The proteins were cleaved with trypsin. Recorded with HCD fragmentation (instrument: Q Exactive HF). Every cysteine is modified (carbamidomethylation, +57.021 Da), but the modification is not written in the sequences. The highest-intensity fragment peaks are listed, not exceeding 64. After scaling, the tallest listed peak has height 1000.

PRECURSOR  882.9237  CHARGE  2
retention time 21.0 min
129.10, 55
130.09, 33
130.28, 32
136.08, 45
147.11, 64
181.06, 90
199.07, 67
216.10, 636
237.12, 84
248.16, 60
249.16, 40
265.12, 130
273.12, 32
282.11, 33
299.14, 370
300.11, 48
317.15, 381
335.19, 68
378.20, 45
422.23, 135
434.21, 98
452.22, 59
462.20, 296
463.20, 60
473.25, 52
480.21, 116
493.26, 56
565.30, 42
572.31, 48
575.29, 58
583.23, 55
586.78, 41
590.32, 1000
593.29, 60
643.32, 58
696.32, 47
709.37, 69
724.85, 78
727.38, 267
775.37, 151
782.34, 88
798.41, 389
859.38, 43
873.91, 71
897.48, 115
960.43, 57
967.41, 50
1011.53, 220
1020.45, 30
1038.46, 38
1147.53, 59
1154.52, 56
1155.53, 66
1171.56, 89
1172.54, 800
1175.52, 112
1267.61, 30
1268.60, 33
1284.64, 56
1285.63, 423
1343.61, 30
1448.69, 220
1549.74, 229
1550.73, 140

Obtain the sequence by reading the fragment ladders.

Charge 2+ and m/z 882.9237 put the neutral mass of the precursor at 1763.833 Da.

y series read C-terminus first; origin at water plus a proton (19.018):
y1 147.11: +128.09 = K
y2 248.16: +101.05 = T
y3 335.19: +87.03 = S
y4 422.23: +87.04 = S
y5 493.26: +71.03 = A
y6 590.32: +97.06 = P
y7 727.38: +137.06 = H
y8 798.41: +71.03 = A
y9 897.48: +99.07 = V
y11 1172.54: +275.06 = a gap that could be C(+57.02) + D
y12 1285.63: +113.09 = L/I
y13 1448.69: +163.06 = Y
y14 1549.74: +101.05 = T
From the last y ion to the intact peptide (MH+): 215.10 = a gap that could be N + T, or Q + S

Starting from a proton (1.007), the b series reads from the N-terminus:
b2 216.10: +215.09 = a gap that could be N + T, or Q + S
b3 317.15: +101.05 = T
b4 480.21: +163.06 = Y
b5 593.29: +113.08 = L/I
b? 1038.46: +445.17 = an unread stretch
b? 1175.52: +137.06 = H
b? 1343.61: +168.09 = a gap that could be A + P

What the steps support is {215.09}TYL{275.06}VAHPASSTK; they leave the rest open. Leu and Ile weigh the same, so both are written L.

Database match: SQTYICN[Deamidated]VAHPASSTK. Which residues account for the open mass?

SQ accounts for the 215.09 gap (calc. 215.091).
C[Carbamidomethyl]N[Deamidated] accounts for the 275.06 gap (calc. 275.058).
Peptide mass: 1763.815 Da (calculated).

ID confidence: near certain, 99%
Peak assignments:
147.11  y1
248.16  y2
335.19  y3
422.23  y4
493.26  y5
590.32  y6
727.38  y7
798.41  y8
897.48  y9
1172.54  y11
586.78  y11^2+
1285.63  y12
643.32  y12^2+
1448.69  y13
724.85  y13^2+
1549.74  y14
775.37  y14^2+
216.10  b2
317.15  b3
480.21  b4
593.29  b5
1038.46  b9
1175.52  b10
1343.61  b12
129.10  y1-H2O
130.09  y1-NH3
572.31  y6-H2O
709.37  y7-H2O
1154.52  y11-H2O
1267.61  y12-H2O
1268.60  y12-NH3
199.07  b2-NH3
299.14  b3-H2O
462.20  b4-H2O
575.29  b5-H2O
1020.45  b9-H2O
452.22  a4
565.30  a5
1147.53  a10
873.91  parent-H2O^2+
237.12  int TY-CO
265.12  int TY
378.20  int TYI
136.08  immonium Y
1155.53  y11-H2O 13C